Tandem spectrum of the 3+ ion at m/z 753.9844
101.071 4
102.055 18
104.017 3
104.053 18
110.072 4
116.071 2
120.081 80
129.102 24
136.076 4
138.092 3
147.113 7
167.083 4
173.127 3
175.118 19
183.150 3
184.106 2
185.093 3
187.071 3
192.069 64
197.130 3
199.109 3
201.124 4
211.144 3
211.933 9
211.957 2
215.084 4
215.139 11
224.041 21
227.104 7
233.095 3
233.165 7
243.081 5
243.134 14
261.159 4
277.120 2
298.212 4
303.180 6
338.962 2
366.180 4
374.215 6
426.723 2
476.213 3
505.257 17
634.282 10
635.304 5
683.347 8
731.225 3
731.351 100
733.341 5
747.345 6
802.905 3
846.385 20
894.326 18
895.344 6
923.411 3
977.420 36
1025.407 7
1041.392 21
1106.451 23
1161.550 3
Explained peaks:
175.118	y1
303.180	y2
374.215	y3
505.257	y4
731.351	y6
366.180	y6++
846.385	y7
977.420	y8
1106.451	y9
894.326	b7
1041.392	b8
199.109	int PE-CO
215.139	int LE-CO
227.104	int PE
233.165	int FL-CO
243.134	int LE
261.159	int FL
277.120	int EF
101.071	imm(Q)
102.055	imm(E)
104.053	imm(M)
120.081	imm(F)
Candidate peptides:
1) KMDENM[Oxidation]EFLEMDPEMAQR (0.60)
2) KM[Oxidation]DENMEFLEMDPEMAQR (0.35)
Protein match: Vegetative protein 296 (sufC, P80866)
Protein's organism: Bacillus subtilis

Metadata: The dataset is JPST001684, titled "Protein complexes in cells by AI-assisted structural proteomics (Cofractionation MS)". organism=Bacillus subtilis subsp. subtilis str. 168. Sample conditions: strain: 168. Proteolysis: trypsin. Spectra were acquired on Q Exactive.